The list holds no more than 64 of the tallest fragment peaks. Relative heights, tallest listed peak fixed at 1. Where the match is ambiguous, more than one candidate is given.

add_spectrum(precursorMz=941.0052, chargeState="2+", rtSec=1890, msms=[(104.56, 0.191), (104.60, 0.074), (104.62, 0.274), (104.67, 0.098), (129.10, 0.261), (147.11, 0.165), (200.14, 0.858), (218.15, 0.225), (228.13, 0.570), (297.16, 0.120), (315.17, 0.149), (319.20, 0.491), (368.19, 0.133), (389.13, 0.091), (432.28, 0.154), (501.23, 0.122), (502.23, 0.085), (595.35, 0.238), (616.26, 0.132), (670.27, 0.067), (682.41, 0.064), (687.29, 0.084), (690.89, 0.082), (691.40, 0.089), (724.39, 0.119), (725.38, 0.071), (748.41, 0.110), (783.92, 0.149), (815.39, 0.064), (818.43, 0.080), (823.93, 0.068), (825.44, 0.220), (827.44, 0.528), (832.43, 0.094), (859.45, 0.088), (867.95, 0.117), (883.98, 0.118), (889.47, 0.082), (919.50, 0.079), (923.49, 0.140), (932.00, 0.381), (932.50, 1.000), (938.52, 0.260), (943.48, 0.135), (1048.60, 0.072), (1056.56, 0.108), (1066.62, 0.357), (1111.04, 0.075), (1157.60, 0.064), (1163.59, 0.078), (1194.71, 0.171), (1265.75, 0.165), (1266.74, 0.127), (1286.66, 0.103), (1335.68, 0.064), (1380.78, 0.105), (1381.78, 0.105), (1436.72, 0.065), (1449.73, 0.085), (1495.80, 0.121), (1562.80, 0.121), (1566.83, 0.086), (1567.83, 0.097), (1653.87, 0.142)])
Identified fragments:
y1-18	129.10
y1	147.11
a2	200.14
y2	218.15
b2	228.13
b3-18	297.16
b3	315.17
y3	319.20
b4-18	368.19
internal SADD	389.13
y4	432.28
b5	501.23
y5	595.35
b6	616.26
b7-17	670.27
b7	687.29
y12^2+	690.89
y12^2+ M+1	691.40
y6	724.39
y13^2+	748.41
y14^2+	783.92
b8	815.39
y15-18^2+	818.43
b15-17^2+	823.93
y7	825.44
y15^2+	827.44
b15^2+	832.43
b16-17^2+	859.45
b16^2+	867.95
y16^2+	883.98
precursor-18^2+	932.00
precursor-17^2+	932.50
y8	938.52
b9	943.48
y9-18	1048.60
b10	1056.56
y9	1066.62
y10	1194.71
y11	1265.75
b12	1286.66
y12	1380.78
y12 M+1	1381.78
b13	1449.73
y13	1495.80
b14	1562.80
y14	1566.83
y14 M+1	1567.83
y15	1653.87
Peptide: NLSADDAKKLTEYLTAK
ID confidence: 0.99
Elemental formula: C82H137N21O29
Cleavages seen: 16 of 16
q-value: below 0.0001
Source protein: Lipoprotein (Celly_1069, F0REU3)
Protein positions: 122-138
Taxon: Cellulophaga lytica
Observed mass: 1879.996 Da
Residues the ladder does not order: none

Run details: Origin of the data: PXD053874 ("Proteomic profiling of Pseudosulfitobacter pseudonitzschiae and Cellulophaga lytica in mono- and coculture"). Species in the dataset: Cellulophaga lytica and Pseudosulfitobacter pseudonitzschiae. Conditions of this sample: material: cells from agar colonies; medium: RMAR agar (1.2% agar). Enzymatic digestion was performed using trypsin. Acquired on Orbitrap Exploris 480 with HCD.